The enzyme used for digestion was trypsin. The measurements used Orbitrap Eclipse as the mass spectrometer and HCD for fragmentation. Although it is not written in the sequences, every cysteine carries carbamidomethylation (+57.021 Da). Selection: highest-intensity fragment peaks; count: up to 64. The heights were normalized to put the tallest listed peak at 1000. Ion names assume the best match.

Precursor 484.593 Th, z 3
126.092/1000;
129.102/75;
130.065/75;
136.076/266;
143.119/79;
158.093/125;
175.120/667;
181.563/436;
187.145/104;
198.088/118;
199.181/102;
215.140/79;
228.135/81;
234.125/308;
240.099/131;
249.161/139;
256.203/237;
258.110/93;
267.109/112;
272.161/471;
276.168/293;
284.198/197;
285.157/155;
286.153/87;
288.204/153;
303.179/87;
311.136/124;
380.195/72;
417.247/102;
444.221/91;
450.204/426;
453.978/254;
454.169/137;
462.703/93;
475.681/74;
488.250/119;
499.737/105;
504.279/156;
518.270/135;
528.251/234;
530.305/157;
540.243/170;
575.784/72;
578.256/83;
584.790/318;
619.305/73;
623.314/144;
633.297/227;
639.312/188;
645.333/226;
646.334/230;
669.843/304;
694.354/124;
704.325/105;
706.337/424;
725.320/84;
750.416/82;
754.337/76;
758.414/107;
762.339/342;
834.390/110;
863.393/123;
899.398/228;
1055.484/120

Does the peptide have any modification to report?
Yes, it has acetylation on K2.

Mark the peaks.
126.092 is immonium K(ac)-NH3, 143.119 is immonium K(ac), 158.093 is y1-NH3, 175.120 is y1, 256.203 is a2, 284.198 is b2, 450.204 is y7^2, 499.737 is y8^2, 518.270 is y4, 528.251 is y9^2, 575.784 is y10-H2O^2, 584.790 is y10^2, 633.297 is y5, 669.843 is y11^2, 762.339 is y6, 899.398 is y7, 1055.484 is y9

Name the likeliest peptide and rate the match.
#1 IK(+42.01)LGVHEDTQNR | 95%

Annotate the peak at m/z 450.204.
It is y7^2 at m/z 450.204: the last 7 residues (HEDTQNR), charge 2+.

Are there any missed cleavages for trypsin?
There are none.